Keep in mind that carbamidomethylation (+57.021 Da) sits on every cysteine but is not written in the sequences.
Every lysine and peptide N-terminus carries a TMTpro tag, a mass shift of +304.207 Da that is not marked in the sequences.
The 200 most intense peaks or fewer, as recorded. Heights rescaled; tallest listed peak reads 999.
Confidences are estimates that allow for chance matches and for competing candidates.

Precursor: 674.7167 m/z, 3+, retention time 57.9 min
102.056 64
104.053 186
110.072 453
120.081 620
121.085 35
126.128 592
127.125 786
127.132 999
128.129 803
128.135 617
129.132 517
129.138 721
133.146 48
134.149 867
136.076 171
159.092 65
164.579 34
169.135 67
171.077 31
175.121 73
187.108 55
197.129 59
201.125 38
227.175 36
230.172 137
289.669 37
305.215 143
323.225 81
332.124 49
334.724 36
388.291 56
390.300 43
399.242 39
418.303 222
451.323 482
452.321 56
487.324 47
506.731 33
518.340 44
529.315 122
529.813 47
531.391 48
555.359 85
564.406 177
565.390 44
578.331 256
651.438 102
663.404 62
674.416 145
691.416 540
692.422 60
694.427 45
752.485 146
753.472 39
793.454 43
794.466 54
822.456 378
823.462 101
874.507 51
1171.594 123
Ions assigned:
- y1 +K, 451.323
- y2 +L, 564.406
- y3 +S, 651.438
- y4 +T, 752.485
- b1 +I, 418.303
- b2 +C, 578.331
- b3 +L, 691.416
- b4 +M, 822.456
- b7 +FSD, 1171.594
- a4, 794.466
- int. VT, 201.125
- immonium M, 104.053
- immonium F, 120.081
- cleaved tag, 305.215
- tag reporter, 126.128
- tag reporter, 127.125
- tag reporter, 127.132
- tag reporter, 128.129
- tag reporter, 128.135
- tag reporter, 129.132
- tag reporter, 129.138
- tag reporter, 133.146
- tag reporter, 134.149
- immonium F 13C, 121.085
- b3 13C, 692.422
- b4 13C, 823.462
Proposed peptide: ICLMFSDVTSLK
Confidence in the match: high
Next best: none close
Molecular formula: C78[13C]14H154N16[15N]4O25S2
Mass error: +4.8 ppm
Matched intensity: 79%
Backbone bonds with an ion: 9 of 11
Species: Mus musculus
Residues the ladder does not order: F5-D7

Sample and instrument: Material from Mus musculus was analysed. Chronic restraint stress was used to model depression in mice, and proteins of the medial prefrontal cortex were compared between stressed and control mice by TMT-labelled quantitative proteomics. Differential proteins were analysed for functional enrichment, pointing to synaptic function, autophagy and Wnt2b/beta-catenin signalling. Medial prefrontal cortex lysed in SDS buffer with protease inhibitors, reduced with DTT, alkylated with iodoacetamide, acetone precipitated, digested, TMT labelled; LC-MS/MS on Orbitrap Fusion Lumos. Conditions of this sample: material: medial prefrontal cortex. Peptides were produced with trypsin as the protease. The mass spectrometer used for acquisition was Orbitrap Fusion Lumos.